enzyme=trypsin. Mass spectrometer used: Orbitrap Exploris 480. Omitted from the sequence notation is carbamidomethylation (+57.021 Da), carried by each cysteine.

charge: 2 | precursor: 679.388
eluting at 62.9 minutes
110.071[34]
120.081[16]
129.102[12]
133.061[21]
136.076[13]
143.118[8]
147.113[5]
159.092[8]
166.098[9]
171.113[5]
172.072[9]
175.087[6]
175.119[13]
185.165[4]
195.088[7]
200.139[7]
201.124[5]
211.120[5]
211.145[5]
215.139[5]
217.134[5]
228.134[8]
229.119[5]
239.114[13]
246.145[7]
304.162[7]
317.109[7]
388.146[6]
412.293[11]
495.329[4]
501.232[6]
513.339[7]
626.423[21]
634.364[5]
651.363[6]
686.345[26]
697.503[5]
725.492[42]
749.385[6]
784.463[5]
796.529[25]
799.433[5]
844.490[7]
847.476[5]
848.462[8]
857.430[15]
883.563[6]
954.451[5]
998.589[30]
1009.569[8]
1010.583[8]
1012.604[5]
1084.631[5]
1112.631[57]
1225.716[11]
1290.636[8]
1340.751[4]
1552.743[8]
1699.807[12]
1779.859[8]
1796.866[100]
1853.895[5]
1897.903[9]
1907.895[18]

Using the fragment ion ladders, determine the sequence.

The precursor ion at m/z 679.388 carries charge 2+, so its neutral mass is 1356.761 Da.

b series, N-terminal end first, starting from the mass of a proton (1.007):
b ion 412.293: +411.286 = a gap (residues unknown)
b ion 513.339: +101.046 = T
b ion 626.423: +113.084 = L/I
b ion 725.492: +99.069 = V
b ion 796.529: +71.037 = A
b ion 883.563: +87.034 = S
b ion 998.589: +115.026 = D
b ion 1112.631: +114.042 = N
b ion 1225.716: +113.085 = L/I
From the end of the b ladder to the whole peptide (MH+, less water): 114.04 = N

Together the steps give <gap 411.286>TLVASDNLN, with each open stretch written as its mass. Read L as L or I.

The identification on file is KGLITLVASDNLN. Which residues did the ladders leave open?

The gap of 411.286 is KGLI, calculated 411.285.
Its calculated mass is 1356.761 Da, and the precursor gives 1356.761.

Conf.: 0.99
Peak annotations: 133.061 [y1] | 228.134 [y2-H2O] | 229.119 [y2-NH3] | 246.145 [y2] | 317.109 [int. SDN] | 388.146 [int. ASDN] | 412.293 [b4] | 495.329 [b5-H2O] | 513.339 [b5] | 626.423 [b6] | 725.492 [b7] | 796.529 [b8] | 883.563 [b9] | 998.589 [b10] | 1084.631 [a11] | 1112.631 [b11] | 1225.716 [b12]